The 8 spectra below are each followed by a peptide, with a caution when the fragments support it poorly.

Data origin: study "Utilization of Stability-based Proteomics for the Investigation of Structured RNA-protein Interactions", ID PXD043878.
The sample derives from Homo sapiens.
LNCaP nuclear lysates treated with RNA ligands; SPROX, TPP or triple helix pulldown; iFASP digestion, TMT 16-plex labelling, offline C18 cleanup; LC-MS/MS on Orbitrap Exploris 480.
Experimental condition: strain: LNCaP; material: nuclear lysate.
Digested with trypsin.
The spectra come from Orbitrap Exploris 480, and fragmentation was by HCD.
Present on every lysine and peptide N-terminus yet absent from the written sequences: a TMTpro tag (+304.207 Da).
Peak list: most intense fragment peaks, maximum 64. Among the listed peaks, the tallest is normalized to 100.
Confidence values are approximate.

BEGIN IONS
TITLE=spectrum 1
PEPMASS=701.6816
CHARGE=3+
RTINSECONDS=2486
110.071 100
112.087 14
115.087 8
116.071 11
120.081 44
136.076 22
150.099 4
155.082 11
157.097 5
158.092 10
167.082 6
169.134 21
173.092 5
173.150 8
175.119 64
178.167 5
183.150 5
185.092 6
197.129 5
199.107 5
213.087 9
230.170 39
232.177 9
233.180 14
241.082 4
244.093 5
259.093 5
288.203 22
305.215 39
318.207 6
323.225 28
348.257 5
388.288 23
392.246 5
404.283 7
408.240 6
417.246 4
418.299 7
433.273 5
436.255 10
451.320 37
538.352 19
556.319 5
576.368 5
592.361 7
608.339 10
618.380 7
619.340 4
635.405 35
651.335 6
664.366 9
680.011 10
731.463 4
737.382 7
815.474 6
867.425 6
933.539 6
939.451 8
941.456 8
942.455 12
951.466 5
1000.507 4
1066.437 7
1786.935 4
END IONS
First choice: MTAEEM(ox)ASDELRELR as its M+2 isotope [firm, 99%]
Formula: C79[13C]7H146N22[15N]2O32S2
Share of listed intensity explained: 24%
Protein: Transcription elongation factor A protein 3 (TCEA3, O75764)
Fragment assignments:
m/z 112.087: immonium R-NH3
m/z 158.092: y1-NH3
m/z 175.119: y1
m/z 288.203: y2
m/z 305.215: intact tag
m/z 408.240: y6²⁺
m/z 417.246: y3
m/z 436.255: b1
m/z 556.319: y4-NH3
m/z 608.339: b3
m/z 737.382: b4
m/z 815.474: y6
m/z 1000.507: y8-NH3

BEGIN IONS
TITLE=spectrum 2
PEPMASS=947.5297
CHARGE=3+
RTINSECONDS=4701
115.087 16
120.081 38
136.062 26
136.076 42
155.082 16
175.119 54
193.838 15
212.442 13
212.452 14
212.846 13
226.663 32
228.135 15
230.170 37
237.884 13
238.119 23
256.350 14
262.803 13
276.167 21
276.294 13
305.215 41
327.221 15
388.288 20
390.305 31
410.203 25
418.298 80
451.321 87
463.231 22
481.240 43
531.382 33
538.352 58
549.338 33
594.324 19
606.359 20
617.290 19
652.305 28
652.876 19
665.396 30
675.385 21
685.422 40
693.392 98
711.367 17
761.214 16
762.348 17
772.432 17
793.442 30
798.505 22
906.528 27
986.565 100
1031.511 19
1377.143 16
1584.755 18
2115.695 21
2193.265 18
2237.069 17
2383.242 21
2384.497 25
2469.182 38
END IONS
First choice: LMGSPPVPGPSAALTTMQLFSK as its M+2 isotope [good, 85%]; or something unlisted [speculative, 15%]
Formula: C116[13C]14H214N26[15N]4O35S2
Share of listed intensity explained: 48%
Protein: F-box only protein 28 (FBXO28, Q9NVF7)
Fragment assignments:
m/z 120.081: immonium F
m/z 305.215: intact tag
m/z 390.305: a1
m/z 410.203: internal PGPSA
m/z 418.298: b1
m/z 451.321: y1
m/z 481.240: internal PGPSAA
m/z 538.352: y2
m/z 549.338: b2
m/z 606.359: b3
m/z 665.396: a4
m/z 675.385: b4-H2O
m/z 685.422: y3
m/z 693.392: b4
m/z 772.432: b5-H2O
m/z 798.505: y4
m/z 986.565: b7

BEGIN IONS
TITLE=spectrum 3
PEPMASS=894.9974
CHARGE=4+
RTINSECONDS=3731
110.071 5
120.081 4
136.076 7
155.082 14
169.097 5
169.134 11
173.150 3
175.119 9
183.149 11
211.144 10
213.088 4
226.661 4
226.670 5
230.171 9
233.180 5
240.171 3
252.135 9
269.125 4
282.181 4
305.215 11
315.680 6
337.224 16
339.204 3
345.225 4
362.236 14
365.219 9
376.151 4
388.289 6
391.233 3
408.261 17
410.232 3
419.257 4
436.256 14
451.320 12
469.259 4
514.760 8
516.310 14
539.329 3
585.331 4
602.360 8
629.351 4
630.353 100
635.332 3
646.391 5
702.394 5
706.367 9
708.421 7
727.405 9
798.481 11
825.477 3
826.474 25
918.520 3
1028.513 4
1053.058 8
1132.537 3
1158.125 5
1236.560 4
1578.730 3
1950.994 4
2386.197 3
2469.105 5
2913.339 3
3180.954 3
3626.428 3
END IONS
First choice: GPGNPVPGPLAPLPDYMSEEKLQEK as its M+1 isotope [good, 90%]
Formula: C143[13C]21H262N32[15N]6O47S
Share of listed intensity explained: 53%
Protein: Pre-mRNA-processing-splicing factor 8 (PRPF8, Q6P2Q9)
Fragment assignments:
m/z 136.076: immonium Y
m/z 252.135: internal PGP
m/z 269.125: internal PGN
m/z 282.181: internal PLA
m/z 305.215: intact tag
m/z 339.204: internal GPLA
m/z 362.236: b1
m/z 365.219: internal PGPL
m/z 376.151: internal PDY
m/z 436.256: internal PGPLA
m/z 451.320: y1
m/z 516.310: b3
m/z 602.360: a4
m/z 630.353: b4
m/z 708.421: y3
m/z 727.405: b5
m/z 798.481: a6
m/z 826.474: b6
m/z 1053.058: y12²⁺
m/z 1158.125: y14²⁺

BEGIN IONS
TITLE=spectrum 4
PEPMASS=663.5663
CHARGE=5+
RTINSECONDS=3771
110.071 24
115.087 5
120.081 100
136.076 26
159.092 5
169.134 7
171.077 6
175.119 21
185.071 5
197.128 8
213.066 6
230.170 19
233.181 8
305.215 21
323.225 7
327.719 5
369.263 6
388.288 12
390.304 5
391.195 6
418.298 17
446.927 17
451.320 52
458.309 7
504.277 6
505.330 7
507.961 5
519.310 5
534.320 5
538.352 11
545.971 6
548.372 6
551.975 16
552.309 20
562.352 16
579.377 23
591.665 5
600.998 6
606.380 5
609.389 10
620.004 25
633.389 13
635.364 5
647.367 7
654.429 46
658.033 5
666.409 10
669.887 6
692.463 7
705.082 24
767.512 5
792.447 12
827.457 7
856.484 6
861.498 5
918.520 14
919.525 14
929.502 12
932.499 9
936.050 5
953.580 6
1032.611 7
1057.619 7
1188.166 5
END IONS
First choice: KTFSHELSDFGLESTAGEIPVVAIR as its M+2 isotope [good, 90%]
Formula: C137[13C]14H241N33[15N]4O45
Share of listed intensity explained: 43%
Protein: Protein disulfide-isomerase A3 (PDIA3, P30101)
Fragment assignments:
m/z 110.071: immonium H
m/z 120.081: immonium F
m/z 175.119: y1
m/z 305.215: intact tag
m/z 327.719: y6²⁺
m/z 369.263: b1²⁺
m/z 446.927: b6³⁺
m/z 458.309: y4
m/z 551.975: b9³⁺
m/z 552.309: b9³⁺ 13C
m/z 600.998: b10³⁺
m/z 620.004: b11³⁺
m/z 654.429: y6
m/z 669.887: b6²⁺
m/z 767.512: y7
m/z 827.457: b9²⁺
m/z 929.502: b11²⁺
m/z 953.580: y9

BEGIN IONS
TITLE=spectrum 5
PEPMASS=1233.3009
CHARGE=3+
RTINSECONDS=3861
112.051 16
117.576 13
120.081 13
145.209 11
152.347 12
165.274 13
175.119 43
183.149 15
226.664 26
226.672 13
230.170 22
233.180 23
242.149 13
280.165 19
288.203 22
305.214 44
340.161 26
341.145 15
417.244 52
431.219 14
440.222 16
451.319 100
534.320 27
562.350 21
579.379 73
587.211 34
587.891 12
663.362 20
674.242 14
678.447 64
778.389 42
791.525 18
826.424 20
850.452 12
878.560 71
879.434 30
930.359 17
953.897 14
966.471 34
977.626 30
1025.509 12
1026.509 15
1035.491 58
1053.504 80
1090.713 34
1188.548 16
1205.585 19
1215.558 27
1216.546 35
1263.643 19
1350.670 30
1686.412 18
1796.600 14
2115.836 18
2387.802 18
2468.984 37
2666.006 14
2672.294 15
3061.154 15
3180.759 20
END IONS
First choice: TQEDTSSPLSAAGQPENMDSQQLVSLVQK as its M+1 isotope [good, 85%]; or TQEDTSSPLSAAGQPEN(deam)MDSQQLVSLVQK [speculative, 10%]
Either deamidation, or the instrument picked a heavier isotope.
Formula: C143[13C]14H260N38[15N]4O57S
Share of listed intensity explained: 56%
Protein: Transformation/transcription domain-associated protein (TRRAP, Q9Y4A5)
Fragment assignments for the leading candidate:
m/z 242.149: internal QL
m/z 305.214: intact tag
m/z 341.145: internal PEN
m/z 451.319: y1
m/z 534.320: b2
m/z 562.350: y2-NH3
m/z 579.379: y2
m/z 587.211: internal PENMD
m/z 663.362: b3
m/z 674.242: internal PENMDS
m/z 678.447: y3
m/z 778.389: b4
m/z 791.525: y4
m/z 878.560: y5
m/z 879.434: b5
m/z 966.471: b6
m/z 977.626: y6
m/z 1025.509: a7
m/z 1026.509: a7 13C
m/z 1035.491: b7-H2O
m/z 1053.504: b7
m/z 1090.713: y7
m/z 1263.643: b9
m/z 1350.670: b10

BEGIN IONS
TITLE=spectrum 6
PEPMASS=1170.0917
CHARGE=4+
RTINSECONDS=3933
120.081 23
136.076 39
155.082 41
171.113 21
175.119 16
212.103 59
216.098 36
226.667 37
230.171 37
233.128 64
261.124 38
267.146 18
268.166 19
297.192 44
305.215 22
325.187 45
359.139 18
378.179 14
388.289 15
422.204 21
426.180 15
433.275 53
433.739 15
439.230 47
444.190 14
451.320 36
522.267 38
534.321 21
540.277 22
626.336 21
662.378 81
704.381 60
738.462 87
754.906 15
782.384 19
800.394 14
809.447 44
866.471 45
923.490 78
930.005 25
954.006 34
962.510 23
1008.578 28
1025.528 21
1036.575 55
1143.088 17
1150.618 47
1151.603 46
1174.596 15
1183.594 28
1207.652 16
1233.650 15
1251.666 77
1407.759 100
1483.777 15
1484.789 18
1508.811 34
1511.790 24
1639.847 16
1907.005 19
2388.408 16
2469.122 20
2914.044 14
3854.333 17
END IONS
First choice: QTQFGGLNTPYPGGLNTPYPGGM(ox)TPGLMTPGTGELDMRK as its M+1 isotope [fair, 75%]; or QTQFGGLNTPYPGGLN(deam)TPYPGGM(ox)TPGLMTPGTGELDMRK [speculative, 10%]; or something unlisted [speculative, 15%]
Either deamidation, or the instrument picked a heavier isotope.
Protein: Pre-mRNA-processing factor 6 (PRPF6, O94906)
Fragment assignments for the leading candidate:
m/z 120.081: immonium F
m/z 136.076: immonium Y
m/z 155.082: internal PG
m/z 171.113: internal GL
m/z 212.103: internal PGG
m/z 216.098: internal NT
m/z 233.128: internal PY-CO
m/z 261.124: internal PY
m/z 268.166: internal PGL
m/z 305.215: intact tag
m/z 325.187: internal PGGL
m/z 359.139: internal PGGM(ox)
m/z 433.275: b1
m/z 439.230: internal PGGLN
m/z 451.320: y1
m/z 534.321: b2
m/z 540.277: internal PGGLNT
m/z 662.378: b3
m/z 704.381: y10²⁺
m/z 738.462: y3
m/z 754.906: y11²⁺
m/z 809.447: b4
m/z 866.471: b5
m/z 923.490: b6
m/z 954.006: y15²⁺
m/z 1008.578: a7
m/z 1036.575: b7
m/z 1150.618: b8
m/z 1151.603: y20-CH4SO²⁺
m/z 1174.596: y20-H2O²⁺
m/z 1183.594: y20²⁺
m/z 1233.650: b9-H2O
m/z 1251.666: b9
m/z 1407.759: y10
m/z 1483.777: a11
m/z 1484.789: a11 13C
m/z 1508.811: y11
m/z 1511.790: b11
m/z 1639.847: y12
m/z 1907.005: y15

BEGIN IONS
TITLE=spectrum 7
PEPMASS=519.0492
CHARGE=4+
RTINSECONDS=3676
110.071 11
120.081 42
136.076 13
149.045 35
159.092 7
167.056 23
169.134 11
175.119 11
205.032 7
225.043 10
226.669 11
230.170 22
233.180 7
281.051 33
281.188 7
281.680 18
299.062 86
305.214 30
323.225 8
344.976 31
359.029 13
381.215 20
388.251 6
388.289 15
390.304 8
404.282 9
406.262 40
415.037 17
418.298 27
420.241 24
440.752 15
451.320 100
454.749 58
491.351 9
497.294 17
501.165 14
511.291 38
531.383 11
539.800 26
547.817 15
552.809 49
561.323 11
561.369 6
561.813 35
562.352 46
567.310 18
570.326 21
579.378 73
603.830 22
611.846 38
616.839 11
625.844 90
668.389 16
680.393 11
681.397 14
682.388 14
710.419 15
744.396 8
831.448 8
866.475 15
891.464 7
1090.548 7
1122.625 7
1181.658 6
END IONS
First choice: N(deam)GRQFLTQLMQK [firm, 99%]
Formula: C79[13C]14H155N21[15N]4O25S
Share of listed intensity explained: 48%
Protein: Splicing factor 3A subunit 1 (SF3A1, Q15459)
Fragment assignments:
m/z 120.081: immonium F
m/z 281.680: y2-NH3²⁺
m/z 305.214: intact tag
m/z 381.215: b4²⁺
m/z 420.241: b1
m/z 451.320: y1
m/z 454.749: b5²⁺
m/z 511.291: b6²⁺
m/z 552.809: b7-H2O²⁺
m/z 561.369: y2-H2O
m/z 561.813: b7²⁺
m/z 562.352: y2-NH3
m/z 579.378: y2
m/z 616.839: b8-H2O²⁺
m/z 625.844: b8²⁺
m/z 682.388: b9²⁺
m/z 710.419: y3
m/z 744.396: b4-NH3
m/z 891.464: b5-NH3
m/z 1122.625: b7

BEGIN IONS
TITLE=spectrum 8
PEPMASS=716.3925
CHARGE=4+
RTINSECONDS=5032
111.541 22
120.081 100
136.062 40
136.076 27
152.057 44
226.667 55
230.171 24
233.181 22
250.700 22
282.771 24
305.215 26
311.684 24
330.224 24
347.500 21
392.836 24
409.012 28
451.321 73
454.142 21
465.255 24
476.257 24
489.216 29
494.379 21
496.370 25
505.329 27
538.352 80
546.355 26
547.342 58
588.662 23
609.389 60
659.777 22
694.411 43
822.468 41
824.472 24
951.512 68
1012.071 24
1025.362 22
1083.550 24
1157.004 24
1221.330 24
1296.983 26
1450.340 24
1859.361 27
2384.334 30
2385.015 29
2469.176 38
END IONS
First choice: ELFQEMNIELVPPYMIASK as its M+2 isotope [good, 85%]; or ELFQEMN(deam)IELVPPYMIASK as its M+1 isotope [speculative, 5%]
Either deamidation, or the instrument picked a heavier isotope.
Formula: C119[13C]14H212N24[15N]4O36S2
Share of listed intensity explained: 42%
Protein: Actin-like protein 6A (ACTL6A, O96019)
Fragment assignments for the leading candidate:
m/z 120.081: immonium F
m/z 136.076: immonium Y
m/z 305.215: intact tag
m/z 451.321: y1
m/z 489.216: internal PPYM
m/z 538.352: y2
m/z 547.342: b2
m/z 609.389: y3
m/z 694.411: b3
m/z 822.468: b4
m/z 824.472: y12-NH3²⁺
m/z 951.512: b5